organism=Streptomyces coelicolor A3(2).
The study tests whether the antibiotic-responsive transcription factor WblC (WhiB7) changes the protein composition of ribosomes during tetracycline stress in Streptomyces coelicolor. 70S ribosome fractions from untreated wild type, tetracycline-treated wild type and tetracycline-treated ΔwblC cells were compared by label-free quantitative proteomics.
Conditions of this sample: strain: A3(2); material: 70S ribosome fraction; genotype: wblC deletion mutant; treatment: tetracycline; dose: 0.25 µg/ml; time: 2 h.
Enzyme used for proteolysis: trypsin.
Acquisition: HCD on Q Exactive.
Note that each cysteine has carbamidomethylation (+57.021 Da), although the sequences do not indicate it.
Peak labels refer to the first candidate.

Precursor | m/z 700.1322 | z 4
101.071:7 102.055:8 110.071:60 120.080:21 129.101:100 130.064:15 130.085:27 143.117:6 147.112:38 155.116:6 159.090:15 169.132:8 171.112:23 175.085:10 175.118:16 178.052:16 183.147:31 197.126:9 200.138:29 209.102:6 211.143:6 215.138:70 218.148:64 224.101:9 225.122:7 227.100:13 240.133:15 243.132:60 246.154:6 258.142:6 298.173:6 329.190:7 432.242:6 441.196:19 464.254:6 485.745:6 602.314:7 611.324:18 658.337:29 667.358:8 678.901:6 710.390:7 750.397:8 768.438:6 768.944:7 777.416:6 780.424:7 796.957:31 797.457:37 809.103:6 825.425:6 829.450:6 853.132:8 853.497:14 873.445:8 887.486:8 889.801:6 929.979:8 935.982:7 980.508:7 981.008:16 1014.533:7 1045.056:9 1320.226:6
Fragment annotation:
E immonium	102.055
H immonium	110.071
y1-H2O	129.101
y1-NH3	130.085
y1	147.112
y2-H2O	200.138
a2	215.138
y2	218.148
b2-H2O	225.122
internal-LGS-H2O	240.133
b2	243.132
internal-LGS	258.142
internal-SPI	298.173
y4	432.242
internal-PEVD	441.196
y6	658.337
y12-H2O^2	667.358
y16^2	873.445
y17^2	929.979
y18^2	980.508
Candidate peptides:
* IELGSPIKTLGAHETSVRLHPEVDAK: 90%
PTMs: none
Elemental formula: C123H205N35O39
Theoretical neutral mass: 2796.5134 Da
Intensity explained: 54%
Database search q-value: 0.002
Source protein: Large ribosomal subunit protein bL9 (rplI, Q9X8U5)
Protein positions: 115-140
Precursor neutral mass: 2796.500 Da
Residues whose order the peaks leave open: I1-E2, L3-K8, G11-H20, P21-E22, V23-D24